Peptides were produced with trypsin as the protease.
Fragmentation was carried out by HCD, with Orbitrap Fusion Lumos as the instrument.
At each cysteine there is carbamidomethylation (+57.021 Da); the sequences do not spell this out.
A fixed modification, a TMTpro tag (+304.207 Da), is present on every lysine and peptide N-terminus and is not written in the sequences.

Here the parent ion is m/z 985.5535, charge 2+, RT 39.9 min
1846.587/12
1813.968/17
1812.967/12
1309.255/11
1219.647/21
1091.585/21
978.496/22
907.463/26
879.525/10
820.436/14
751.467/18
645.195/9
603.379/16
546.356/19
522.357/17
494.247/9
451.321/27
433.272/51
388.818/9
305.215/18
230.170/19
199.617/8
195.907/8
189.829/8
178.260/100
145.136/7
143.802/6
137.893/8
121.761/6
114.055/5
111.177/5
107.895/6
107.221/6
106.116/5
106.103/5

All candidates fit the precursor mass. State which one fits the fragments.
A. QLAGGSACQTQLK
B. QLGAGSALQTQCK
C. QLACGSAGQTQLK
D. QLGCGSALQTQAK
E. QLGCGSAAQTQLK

D fits best. Number of matched b and y ions: 3 for A, 4 for B, 3 for C, 12 for D and 7 for E.

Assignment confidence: 0.99
Fragment matches: y1 451.321; y2 522.357; y4 751.467; y5 879.525; b1 433.272; b2 546.356; b3 603.379; b5 820.436; b6 907.463; b7 978.496; b8 1091.585; b9 1219.647; whole tag 305.215